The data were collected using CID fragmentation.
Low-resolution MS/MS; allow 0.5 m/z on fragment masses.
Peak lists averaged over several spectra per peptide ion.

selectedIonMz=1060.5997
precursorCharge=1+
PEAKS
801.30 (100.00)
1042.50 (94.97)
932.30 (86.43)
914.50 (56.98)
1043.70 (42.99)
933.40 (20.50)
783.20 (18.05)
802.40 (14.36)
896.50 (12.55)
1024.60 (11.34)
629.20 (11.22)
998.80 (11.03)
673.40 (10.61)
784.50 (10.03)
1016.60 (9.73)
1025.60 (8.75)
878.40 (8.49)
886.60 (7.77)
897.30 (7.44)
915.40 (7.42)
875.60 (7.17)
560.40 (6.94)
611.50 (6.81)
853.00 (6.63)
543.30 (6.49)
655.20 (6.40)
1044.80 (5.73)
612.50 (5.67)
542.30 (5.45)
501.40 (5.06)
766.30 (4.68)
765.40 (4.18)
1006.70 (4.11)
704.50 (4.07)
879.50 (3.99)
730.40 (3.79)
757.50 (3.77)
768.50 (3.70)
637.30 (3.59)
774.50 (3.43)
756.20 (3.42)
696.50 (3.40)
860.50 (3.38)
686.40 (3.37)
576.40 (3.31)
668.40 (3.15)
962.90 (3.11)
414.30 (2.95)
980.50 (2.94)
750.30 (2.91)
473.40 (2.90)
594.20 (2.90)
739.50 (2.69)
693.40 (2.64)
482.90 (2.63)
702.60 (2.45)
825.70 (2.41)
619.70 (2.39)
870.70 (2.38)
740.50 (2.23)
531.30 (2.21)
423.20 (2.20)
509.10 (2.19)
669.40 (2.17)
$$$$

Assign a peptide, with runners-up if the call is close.
* KGTTLQGDLK	very strong, 99%

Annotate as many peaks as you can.
629.20 -> b6, 673.40 -> y6, 801.30 -> b8, 802.40 -> b8 iso1, 896.50 -> b9-H2O, 914.50 -> b9, 915.40 -> b9 iso1, 932.30 -> y9, 933.40 -> y9 iso1, 1042.50 -> parent-H2O

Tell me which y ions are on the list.
y6 and y9.